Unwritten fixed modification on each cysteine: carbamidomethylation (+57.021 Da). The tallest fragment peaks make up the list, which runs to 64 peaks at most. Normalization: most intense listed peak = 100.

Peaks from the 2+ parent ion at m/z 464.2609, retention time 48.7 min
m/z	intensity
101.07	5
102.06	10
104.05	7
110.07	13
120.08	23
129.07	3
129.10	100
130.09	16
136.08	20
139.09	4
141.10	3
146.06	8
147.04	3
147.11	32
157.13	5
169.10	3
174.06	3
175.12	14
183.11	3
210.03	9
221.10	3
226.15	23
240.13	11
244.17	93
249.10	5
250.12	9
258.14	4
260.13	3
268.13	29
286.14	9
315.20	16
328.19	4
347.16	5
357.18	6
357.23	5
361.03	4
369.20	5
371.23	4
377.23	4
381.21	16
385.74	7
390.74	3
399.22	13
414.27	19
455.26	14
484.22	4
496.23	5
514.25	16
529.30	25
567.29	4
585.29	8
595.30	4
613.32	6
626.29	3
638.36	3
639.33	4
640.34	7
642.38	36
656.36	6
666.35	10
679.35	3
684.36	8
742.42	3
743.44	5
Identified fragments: 147.11 y_1 | 244.17 y_2 | 315.20 y_3 | 414.27 y_4 | 529.30 y_5 | 642.38 y_6 | 385.74 y_7²⁺ | 286.14 b_2 | 399.22 b_3 | 514.25 b_4 | 613.32 b_5 | 684.36 b_6 | 129.10 y_1-H2O | 130.09 y_1-NH3 | 226.15 y_2-H2O | 377.23 y_7-NH3²⁺ | 268.13 b_2-H2O | 381.21 b_3-H2O | 496.23 b_4-H2O | 595.30 b_5-H2O | 666.35 b_6-H2O | 258.14 a_2 | 371.23 a_3 | 656.36 a_6 | 455.26 prec-H2O²⁺ | 141.10 internal AP-CO | 169.10 internal AP | 328.19 internal LDV | 102.06 immonium E
Potential peptides:
1. (+27.99)-EKLDVAPK [probable]
Modifications: formylation on the N-terminus; Molecular formula: C41H70N10O14; Mass error: -0.1 ppm; Intensity explained: 70%; Bonds covered: 7 of 7; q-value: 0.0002; From protein: Ryanodine receptor 1 (Ryr1, E9PZQ0)

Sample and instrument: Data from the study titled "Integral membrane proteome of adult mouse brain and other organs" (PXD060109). The sample was prepared from Mus musculus. The sample: genotype: wild type; material: skeletal muscle; extract: integral membrane fraction (carbonate-extracted); time: adult. Cleavage enzyme: trypsin.